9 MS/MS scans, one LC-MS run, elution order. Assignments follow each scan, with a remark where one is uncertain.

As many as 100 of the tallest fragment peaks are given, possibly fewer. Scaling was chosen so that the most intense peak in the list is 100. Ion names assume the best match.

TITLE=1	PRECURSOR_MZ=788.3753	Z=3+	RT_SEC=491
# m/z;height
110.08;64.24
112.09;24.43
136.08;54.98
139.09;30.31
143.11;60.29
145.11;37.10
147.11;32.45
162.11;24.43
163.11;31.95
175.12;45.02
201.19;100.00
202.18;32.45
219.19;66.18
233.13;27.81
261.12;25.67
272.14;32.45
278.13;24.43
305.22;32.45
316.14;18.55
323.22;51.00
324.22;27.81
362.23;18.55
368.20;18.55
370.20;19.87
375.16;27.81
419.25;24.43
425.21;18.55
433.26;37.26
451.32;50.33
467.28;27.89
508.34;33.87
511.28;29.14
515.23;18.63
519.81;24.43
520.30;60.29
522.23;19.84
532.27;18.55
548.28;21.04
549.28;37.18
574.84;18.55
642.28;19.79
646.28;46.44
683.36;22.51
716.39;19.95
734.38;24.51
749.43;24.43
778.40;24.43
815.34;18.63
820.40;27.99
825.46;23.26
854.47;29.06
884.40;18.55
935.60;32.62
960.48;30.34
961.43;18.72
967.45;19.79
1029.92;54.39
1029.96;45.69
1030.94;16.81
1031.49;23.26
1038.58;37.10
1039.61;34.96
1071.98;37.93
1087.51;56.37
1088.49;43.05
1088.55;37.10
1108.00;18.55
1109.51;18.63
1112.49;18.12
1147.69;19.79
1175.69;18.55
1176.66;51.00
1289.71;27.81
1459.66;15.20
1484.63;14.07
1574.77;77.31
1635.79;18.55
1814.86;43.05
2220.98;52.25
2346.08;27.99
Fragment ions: 175.12: y1 +R; 549.28: y4 +PYN; 1087.51: y10; 362.23: b1 +(itraq8)-G; 433.26: b2 +A; 520.30: b3 +S; 683.36: b4 +Y; 960.48: b6 +YN; 1814.86: b14; 272.14: y2-NH3; 646.28: y5-NH3; 112.09: immonium R-NH3
Candidates: {"(itraq8)-GASYYNC(cam)RPGAQANPYNR": "probable, 90%"}
Bond coverage: 8 of 17
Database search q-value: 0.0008

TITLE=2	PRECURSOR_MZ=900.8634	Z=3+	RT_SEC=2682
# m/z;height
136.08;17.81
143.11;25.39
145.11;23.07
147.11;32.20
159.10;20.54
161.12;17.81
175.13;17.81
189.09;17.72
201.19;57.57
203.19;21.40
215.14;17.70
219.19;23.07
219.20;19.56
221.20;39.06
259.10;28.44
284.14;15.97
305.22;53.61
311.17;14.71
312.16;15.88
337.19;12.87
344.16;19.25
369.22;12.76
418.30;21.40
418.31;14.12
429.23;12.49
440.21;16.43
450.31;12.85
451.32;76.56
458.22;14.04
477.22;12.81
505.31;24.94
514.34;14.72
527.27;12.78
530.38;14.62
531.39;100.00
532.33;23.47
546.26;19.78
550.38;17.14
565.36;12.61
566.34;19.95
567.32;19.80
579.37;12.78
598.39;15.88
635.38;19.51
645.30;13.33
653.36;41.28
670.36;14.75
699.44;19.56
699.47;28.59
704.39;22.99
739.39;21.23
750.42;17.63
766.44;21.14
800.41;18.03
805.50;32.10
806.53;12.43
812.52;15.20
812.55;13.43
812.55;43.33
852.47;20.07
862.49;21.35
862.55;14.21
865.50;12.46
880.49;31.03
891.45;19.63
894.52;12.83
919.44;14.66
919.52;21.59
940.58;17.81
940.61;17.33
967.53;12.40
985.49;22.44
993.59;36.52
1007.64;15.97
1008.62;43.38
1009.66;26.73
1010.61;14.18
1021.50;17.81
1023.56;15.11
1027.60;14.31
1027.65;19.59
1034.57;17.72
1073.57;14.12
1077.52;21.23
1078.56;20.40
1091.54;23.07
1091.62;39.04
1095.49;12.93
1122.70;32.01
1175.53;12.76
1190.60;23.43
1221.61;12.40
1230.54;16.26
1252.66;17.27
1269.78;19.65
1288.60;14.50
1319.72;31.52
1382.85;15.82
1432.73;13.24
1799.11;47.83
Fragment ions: 451.32: y1 +K(itraq8); 550.38: y2 +V; 805.50: y5 +PGT; 862.55: y6 +G; 418.30: b1 +(itraq8)-L; 531.39: b2 +I; 699.47: b4 +PA; 812.55: b5 +I; 940.61: b6 +Q; 1027.65: b7 +S; 1269.78: b9 +IE; 1382.85: b10 +I; 1073.57: y9-NH3; 1010.61: b7-NH3; 1122.70: b8-H2O; 458.22: internal QSIE
Candidates: {"(itraq8)-LIPAIQSIEIVEGNGGPGTVK(itraq8)": "secure, 99%"}
Bond coverage: 12 of 20
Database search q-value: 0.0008

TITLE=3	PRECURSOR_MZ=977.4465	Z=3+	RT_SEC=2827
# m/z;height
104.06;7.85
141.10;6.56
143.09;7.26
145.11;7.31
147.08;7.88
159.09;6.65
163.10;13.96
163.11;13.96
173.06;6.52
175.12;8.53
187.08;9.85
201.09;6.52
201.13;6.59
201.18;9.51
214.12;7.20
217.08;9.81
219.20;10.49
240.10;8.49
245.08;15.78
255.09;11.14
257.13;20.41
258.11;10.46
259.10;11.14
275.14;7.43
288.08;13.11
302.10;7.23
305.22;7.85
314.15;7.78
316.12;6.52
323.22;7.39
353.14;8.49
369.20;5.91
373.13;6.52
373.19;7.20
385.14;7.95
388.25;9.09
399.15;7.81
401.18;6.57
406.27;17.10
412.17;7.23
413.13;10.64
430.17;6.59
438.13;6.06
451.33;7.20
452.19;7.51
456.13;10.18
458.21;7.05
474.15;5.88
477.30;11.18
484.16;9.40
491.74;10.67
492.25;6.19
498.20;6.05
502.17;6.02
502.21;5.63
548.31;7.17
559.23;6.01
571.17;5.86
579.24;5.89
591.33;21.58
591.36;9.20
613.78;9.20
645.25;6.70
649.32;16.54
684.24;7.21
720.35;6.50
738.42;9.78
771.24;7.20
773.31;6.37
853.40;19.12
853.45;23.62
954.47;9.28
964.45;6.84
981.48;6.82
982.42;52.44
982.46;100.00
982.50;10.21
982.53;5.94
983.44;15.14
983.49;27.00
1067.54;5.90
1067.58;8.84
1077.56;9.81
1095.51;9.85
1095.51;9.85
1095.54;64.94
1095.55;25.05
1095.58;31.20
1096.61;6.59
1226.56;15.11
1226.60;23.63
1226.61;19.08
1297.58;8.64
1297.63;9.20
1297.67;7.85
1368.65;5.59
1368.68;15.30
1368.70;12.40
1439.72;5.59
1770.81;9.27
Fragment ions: 406.27: b1 +(itraq8)-T; 477.30: b2 +A; 591.33: b3 +N; 738.42: b4 +F; 853.45: b5 +D; 982.46: b6 +E; 1095.55: b7 +L; 773.31: y7-NH3; 964.45: b6-H2O; 1077.56: b7-H2O
Candidates: {"(itraq8)-TANFDELM(ox)AAAAAEGGENGDVEENNA": "probable, 90%"}
Bond coverage: 7 of 25
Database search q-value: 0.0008

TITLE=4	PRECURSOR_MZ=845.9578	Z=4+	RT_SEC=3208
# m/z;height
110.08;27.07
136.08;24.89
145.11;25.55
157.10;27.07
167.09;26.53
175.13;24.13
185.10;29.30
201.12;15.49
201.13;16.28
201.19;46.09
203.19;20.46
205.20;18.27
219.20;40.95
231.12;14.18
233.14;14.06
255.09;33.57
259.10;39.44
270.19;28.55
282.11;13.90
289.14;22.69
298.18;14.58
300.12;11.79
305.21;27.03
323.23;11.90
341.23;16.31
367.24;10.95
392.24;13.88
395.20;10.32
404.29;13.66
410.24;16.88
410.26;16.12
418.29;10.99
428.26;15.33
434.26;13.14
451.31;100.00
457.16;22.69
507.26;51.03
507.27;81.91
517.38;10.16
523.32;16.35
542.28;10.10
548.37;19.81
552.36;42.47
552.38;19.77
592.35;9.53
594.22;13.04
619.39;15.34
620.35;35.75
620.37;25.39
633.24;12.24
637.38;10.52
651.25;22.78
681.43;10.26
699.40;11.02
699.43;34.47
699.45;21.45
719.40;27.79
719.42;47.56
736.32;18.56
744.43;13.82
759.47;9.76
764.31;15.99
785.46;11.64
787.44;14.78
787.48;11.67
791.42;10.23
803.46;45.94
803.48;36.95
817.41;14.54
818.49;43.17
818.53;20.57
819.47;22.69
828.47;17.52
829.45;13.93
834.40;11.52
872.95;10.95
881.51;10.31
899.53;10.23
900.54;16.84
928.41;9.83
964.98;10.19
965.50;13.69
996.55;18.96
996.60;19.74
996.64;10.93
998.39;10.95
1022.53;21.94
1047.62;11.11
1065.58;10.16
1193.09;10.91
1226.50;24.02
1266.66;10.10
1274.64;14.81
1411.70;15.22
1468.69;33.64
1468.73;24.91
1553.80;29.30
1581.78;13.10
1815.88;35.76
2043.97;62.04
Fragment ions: 451.31: y1 +K(itraq8); 552.36: y2 +T; 699.43: y3 +F; 899.53: y5 +SL; 996.60: y6 +P; 392.24: b1 +(itraq8)-S; 507.27: b2 +D; 620.35: b3 +I; 719.42: b4 +V; 818.49: b5 +V; 1274.64: b9; 1411.70: b10 +H; 1468.73: b11 +G; 1581.78: b12 +L; 791.42: b12(2+); 872.95: b13(2+) +Y; 1815.88: b14 +A; 964.98: b15(2+) +I; 2043.97: b16 +D; 1022.53: b16(2+); 1193.09: b19(2+) +ILD; 681.43: y3-H2O; 592.35: a3; 1553.80: a12; 305.21: intact tag
Candidates: {"(itraq8)-SDIVVPEDDHGLYAIDILDPSLFTK(itraq8)": "secure, 99%"}
Bond coverage: 18 of 24
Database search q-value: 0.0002

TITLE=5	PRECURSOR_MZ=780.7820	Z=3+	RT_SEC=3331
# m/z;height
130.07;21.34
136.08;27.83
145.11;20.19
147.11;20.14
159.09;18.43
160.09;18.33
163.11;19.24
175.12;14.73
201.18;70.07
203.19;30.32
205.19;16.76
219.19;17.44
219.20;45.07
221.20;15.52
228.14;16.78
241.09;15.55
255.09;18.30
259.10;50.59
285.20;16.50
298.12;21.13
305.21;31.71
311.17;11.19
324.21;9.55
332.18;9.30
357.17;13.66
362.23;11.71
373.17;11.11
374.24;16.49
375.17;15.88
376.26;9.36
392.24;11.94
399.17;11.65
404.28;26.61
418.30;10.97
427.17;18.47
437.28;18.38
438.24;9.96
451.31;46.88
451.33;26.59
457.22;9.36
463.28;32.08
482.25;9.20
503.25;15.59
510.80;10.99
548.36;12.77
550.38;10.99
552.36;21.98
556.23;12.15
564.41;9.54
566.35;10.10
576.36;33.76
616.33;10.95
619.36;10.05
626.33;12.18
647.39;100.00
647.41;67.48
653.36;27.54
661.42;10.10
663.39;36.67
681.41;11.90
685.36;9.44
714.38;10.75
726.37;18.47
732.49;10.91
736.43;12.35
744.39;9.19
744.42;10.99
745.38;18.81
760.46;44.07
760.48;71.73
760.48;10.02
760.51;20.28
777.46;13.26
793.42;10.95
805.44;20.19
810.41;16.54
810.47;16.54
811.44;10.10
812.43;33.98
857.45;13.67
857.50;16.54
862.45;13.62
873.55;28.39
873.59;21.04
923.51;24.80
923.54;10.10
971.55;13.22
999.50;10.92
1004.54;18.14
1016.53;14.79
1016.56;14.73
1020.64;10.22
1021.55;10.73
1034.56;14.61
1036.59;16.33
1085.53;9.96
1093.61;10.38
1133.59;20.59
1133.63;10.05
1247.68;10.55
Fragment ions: 552.36: y2 +TK(itraq8); 681.41: y3 +E; 810.47: y4 +E; 923.54: y5 +I; 392.24: b1 +(itraq8)-S; 463.28: b2 +A; 576.36: b3 +L; 647.41: b4 +A; 760.48: b5 +I; 873.59: b6 +L; 663.39: y3-H2O; 793.42: y4-NH3; 548.36: a3; 732.49: a5; 305.21: intact tag
Candidates: {"(itraq8)-SALAILM(ox)NLGLIEETK(itraq8)": "secure, 99%"}
Bond coverage: 10 of 15
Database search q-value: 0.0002

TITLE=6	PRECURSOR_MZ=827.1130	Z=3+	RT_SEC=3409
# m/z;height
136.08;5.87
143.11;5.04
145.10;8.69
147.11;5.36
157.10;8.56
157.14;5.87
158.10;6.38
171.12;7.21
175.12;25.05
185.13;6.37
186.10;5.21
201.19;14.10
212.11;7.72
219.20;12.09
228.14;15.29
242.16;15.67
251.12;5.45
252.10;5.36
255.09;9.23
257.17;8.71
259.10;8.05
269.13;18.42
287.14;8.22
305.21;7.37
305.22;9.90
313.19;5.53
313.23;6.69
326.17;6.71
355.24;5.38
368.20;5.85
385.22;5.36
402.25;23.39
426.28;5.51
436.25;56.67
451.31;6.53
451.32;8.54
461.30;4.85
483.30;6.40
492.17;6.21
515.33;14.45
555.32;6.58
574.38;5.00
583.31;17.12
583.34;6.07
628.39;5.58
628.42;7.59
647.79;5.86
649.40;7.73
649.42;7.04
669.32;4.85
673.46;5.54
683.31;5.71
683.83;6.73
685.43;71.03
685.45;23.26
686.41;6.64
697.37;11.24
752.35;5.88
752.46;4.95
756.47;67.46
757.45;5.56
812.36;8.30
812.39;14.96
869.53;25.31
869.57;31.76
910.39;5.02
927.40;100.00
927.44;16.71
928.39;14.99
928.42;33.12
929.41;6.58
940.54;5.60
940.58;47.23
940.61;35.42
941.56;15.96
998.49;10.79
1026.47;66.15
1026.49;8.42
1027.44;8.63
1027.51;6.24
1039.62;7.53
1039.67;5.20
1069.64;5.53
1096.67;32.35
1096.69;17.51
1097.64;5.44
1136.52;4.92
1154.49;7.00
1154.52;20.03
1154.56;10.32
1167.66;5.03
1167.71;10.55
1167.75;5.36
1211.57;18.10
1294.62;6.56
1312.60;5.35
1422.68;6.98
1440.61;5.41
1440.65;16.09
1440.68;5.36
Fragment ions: 402.25: y4; 515.33: y5 +L; 628.42: y6 +L; 685.43: y7 +G; 756.47: y8 +A; 869.57: y9 +I; 940.58: y10 +A; 1039.67: y11 +V; 1096.69: y12 +G; 1167.71: y13 +A; 436.25: b1 +(itraq8)-M; 583.31: b2 +F; 697.37: b3 +N; 812.39: b4 +D; 927.40: b5 +D; 1026.49: b6 +V; 1154.56: b7 +Q; 1211.57: b8 +G; 1312.60: b9 +T; 1440.68: b11 +AG; 385.22: y4-NH3; 910.39: b5-NH3; 1136.52: b7-H2O; 1294.62: b9-H2O; 1422.68: b11-H2O; 555.32: a2; 998.49: a6; 228.14: internal VQ; 287.14: internal QGT; 492.17: internal FNDD
Candidates: {"(itraq8)-MFNDDVQGTAGVAIAGLLGAVR": "secure, 99%"}
Bond coverage: 18 of 21
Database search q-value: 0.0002

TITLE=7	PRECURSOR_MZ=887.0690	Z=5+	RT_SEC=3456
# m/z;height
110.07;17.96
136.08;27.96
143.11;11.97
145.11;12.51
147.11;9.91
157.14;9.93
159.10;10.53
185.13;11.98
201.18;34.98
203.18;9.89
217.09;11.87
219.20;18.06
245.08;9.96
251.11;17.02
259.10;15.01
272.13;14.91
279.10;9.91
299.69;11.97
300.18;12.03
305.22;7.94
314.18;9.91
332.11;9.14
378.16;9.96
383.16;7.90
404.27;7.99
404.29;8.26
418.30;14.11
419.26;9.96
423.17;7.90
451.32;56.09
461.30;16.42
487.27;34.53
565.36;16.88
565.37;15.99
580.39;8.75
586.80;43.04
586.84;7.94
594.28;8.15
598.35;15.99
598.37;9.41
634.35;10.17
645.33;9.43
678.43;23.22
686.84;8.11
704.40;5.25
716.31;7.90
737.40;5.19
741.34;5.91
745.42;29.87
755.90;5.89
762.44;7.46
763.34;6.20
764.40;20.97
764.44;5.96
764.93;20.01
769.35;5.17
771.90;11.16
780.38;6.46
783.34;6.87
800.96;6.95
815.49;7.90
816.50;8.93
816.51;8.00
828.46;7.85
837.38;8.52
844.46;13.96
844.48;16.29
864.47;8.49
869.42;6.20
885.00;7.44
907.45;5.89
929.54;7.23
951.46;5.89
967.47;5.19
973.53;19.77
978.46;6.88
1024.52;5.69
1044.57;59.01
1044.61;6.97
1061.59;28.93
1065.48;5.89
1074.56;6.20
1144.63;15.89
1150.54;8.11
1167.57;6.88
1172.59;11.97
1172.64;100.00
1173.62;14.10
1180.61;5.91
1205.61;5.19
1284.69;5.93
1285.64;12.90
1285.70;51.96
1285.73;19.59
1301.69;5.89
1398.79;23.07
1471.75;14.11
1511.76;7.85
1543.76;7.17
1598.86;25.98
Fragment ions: 451.32: y1 +K(itraq8); 565.36: y2 +N; 678.43: y3 +I; 815.49: y4 +H; 929.54: y5 +N; 1301.69: y8 +DEQ; 686.84: y9(2+) +A; 771.90: y11(2+) +AV; 828.46: y12(2+) +L; 907.45: y22(3+); 404.29: b1 +(itraq8)-V; 461.30: b2 +G; 598.37: b3 +H; 745.42: b4 +F; 844.48: b5 +V; 973.53: b6 +E; 487.27: b6(2+); 1044.57: b7 +A; 1172.64: b8 +Q; 1285.73: b9 +I; 1398.79: b10 +L; 764.44: b11(2+) +E; 1598.86: b12 +A; 885.00: b14(2+) +IG; 1180.61: b19(2+); 634.35: b9-H2O(2+); 755.90: b11-NH3(2+); 1471.75: b25-H2O(2+); 816.50: a5; 1144.63: a8; 136.08: immonium Y
Candidates: {"(itraq8)-VGHFVEAQILEAIGVDYVDESEALAVADEQNHINK(itraq8)": "uncertain, 50%", "(itraq8)-VGHFVEAQILEALGVDYVDESEALAVADEQNHINK(itraq8)": "uncertain, 50%"}
The sequence fits with Ile and with Leu.

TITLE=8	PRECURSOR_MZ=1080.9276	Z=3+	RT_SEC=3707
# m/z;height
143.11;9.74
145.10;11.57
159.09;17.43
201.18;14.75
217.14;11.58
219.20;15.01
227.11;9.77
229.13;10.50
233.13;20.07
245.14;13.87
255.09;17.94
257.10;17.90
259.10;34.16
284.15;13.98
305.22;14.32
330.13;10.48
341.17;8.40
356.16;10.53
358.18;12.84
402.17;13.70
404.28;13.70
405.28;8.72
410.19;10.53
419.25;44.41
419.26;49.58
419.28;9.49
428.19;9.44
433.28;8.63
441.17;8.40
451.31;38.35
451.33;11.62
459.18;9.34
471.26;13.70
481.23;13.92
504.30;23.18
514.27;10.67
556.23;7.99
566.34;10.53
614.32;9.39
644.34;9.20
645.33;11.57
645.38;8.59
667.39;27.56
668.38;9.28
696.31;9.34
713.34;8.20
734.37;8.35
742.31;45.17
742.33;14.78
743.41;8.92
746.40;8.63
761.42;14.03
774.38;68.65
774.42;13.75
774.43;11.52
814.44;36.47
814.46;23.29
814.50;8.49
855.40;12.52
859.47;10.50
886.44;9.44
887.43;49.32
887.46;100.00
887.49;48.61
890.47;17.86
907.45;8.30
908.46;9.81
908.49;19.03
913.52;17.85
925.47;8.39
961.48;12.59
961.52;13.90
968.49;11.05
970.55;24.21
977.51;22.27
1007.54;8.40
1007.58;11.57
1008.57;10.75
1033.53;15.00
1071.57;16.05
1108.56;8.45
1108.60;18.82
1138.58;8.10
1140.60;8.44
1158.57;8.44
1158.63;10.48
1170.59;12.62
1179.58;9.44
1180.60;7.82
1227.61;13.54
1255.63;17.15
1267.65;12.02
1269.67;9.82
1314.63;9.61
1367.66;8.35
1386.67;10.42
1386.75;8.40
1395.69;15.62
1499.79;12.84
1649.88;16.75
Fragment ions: 644.34: y6; 743.41: y7 +V; 814.46: y8 +A; 961.52: y9 +F; 1649.88: y15; 404.28: b1 +(itraq8)-V; 761.42: b4 +VEE; 908.49: b5 +F; 1007.58: b6 +V; 1267.65: b8 +ME; 1395.69: b9 +Q; 1108.56: y20-H2O(2+)
Candidates: {"(itraq8)-VVEEFVMEQPVPPYLFAFAVGQLGNR": "probable, 90%"}
Bond coverage: 11 of 25
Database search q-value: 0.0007

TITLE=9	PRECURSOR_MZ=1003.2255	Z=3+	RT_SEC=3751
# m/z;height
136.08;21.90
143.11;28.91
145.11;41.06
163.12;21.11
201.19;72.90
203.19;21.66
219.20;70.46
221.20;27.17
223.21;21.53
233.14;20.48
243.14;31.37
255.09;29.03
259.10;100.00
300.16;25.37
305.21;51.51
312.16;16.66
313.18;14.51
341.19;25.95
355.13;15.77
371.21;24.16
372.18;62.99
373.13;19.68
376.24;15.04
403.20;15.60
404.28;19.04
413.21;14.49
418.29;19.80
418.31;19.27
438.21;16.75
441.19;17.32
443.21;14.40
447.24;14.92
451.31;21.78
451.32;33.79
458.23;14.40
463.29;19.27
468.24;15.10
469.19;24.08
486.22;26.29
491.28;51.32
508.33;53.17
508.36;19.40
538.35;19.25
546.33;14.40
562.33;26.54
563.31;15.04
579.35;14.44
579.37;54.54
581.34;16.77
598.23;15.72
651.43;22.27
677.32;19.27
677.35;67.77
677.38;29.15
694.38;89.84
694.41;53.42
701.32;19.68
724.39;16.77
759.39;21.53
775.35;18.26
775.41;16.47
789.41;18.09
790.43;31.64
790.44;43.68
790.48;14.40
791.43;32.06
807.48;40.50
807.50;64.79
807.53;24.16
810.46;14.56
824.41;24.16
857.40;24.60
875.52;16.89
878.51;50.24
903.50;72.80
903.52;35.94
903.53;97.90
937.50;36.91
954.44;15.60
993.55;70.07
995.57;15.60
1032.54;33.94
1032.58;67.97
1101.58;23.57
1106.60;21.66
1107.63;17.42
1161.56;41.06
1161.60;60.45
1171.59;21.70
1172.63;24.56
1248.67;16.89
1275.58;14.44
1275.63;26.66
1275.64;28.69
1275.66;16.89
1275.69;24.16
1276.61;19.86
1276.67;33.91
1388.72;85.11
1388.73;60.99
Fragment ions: 451.32: y1 +K(itraq8); 579.37: y3 +AG; 694.41: y4 +D; 807.50: y5 +I; 878.51: y6 +A; 993.55: y7 +D; 810.46: y13(2+); 491.28: b1 +(itraq8)-W; 562.33: b2 +A; 677.35: b3 +D; 790.44: b4 +L; 903.53: b5 +I; 1032.58: b6 +E; 1161.60: b7 +E; 1275.66: b8 +N; 1388.73: b9 +L; 677.38: y4-NH3; 463.29: a1; 373.13: internal EEN; 305.21: intact tag
Candidates: {"(itraq8)-WADLIEENLEELAALDAIDAGK(itraq8)": "secure, 99%"}
Bond coverage: 15 of 21
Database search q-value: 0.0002

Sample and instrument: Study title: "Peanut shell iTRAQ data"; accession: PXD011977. The sample comes from Arachis hypogaea. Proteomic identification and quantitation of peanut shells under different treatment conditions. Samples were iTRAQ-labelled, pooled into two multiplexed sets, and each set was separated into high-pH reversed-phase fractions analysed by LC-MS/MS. Sample conditions: run type: fraction series; material: shell; extract: high-pH reversed-phase peptide fraction; itraq channels: mixed treatment conditions. Cleaved with trypsin. Measurements were performed with TripleTOF 5600 as the instrument.